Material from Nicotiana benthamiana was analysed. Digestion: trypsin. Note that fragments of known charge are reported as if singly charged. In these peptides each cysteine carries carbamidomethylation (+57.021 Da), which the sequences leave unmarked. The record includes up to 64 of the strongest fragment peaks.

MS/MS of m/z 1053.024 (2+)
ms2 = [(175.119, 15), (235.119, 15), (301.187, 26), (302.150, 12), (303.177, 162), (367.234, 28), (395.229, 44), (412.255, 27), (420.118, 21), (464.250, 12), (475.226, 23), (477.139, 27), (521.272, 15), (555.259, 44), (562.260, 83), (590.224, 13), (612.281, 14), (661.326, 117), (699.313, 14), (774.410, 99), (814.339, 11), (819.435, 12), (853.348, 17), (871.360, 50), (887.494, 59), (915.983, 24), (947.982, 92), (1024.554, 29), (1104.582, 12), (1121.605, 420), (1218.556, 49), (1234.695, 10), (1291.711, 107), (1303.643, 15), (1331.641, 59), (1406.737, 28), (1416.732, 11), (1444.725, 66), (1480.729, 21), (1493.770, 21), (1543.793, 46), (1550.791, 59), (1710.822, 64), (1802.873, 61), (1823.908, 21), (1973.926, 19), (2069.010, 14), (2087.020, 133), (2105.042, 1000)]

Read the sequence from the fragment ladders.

Precursor: m/z 1053.024; charge: 2+; neutral mass: 2104.033 Da.

In the y series, reading runs from the C-terminus and begins at water plus a proton (19.018):
y1 175.119: +156.101 = R
y2 303.177: +128.058 = Q
y4 475.226: +172.049 = possibly D + G (order not shown)
y5 562.260: +87.034 = S
y6 661.326: +99.066 = V
y7 774.410: +113.084 = L/I
y8 887.494: +113.084 = L/I
y9 1024.554: +137.060 = H
y10 1121.605: +97.051 = P
y11 1234.695: +113.090 = L/I
y12 1291.711: +57.016 = G
y13 1406.737: +115.026 = D
y14 1493.770: +87.033 = S
y15 1550.791: +57.021 = G
y16 1710.822: +160.031 = C(+57.02)
y17 1823.908: +113.086 = L/I
What remains between the final y ion and the whole peptide (MH+)? 281.13 = a gap that this step does not resolve

With a proton (1.007) as the starting point, the b ladder from the N-terminus reads:
b? 395.229: +394.222 = a gap that this step does not resolve
b? 555.259: +160.030 = C(+57.02)
b? 612.281: +57.022 = G
b? 699.313: +87.032 = S
b? 814.339: +115.026 = D
b? 871.360: +57.021 = G
b? 1218.556: +347.196 = a gap that this step does not resolve
b? 1331.641: +113.085 = L/I
b? 1444.725: +113.084 = L/I
b? 1543.793: +99.068 = V
b? 1802.873: +259.080 = possibly C(+57.02) + V, or M + Q (order not shown)
MH+ less water exceeds the last b ion by 284.16, corresponding to possibly Q + R (order not shown)

Result: [281.13]LCGSDGLPHLLVS[172.049]QR, incomplete where a mass is shown. Each L may be isoleucine.

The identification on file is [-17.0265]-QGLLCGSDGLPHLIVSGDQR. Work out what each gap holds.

The gap of 281.13 is [-17.0265]-QGL, calculated 281.138.
The gap of 172.049 is GD, calculated 172.048.
Total: 2104.037 Da calculated, 2104.033 Da from the precursor.

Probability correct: 99%
Annotation: 175.119 is y1; 303.177 is y2; 475.226 is y4; 562.260 is y5; 661.326 is y6; 774.410 is y7; 887.494 is y8; 1024.554 is y9; 1121.605 is y10; 1234.695 is y11; 1291.711 is y12; 1406.737 is y13; 1493.770 is y14; 1550.791 is y15; 1710.822 is y16; 1823.908 is y17; 395.229 is b4; 555.259 is b5; 612.281 is b6; 699.313 is b7; 814.339 is b8; 871.360 is b9; 1218.556 is b12; 1331.641 is b13; 1444.725 is b14; 1543.793 is b15; 1802.873 is b18; 1104.582 is y10-NH3; 853.348 is b9-H2O; 367.234 is a4; 1303.643 is a13; 1416.732 is a14; 2105.042 is precursor; 235.119 is internal PH; 420.118 is internal CGSD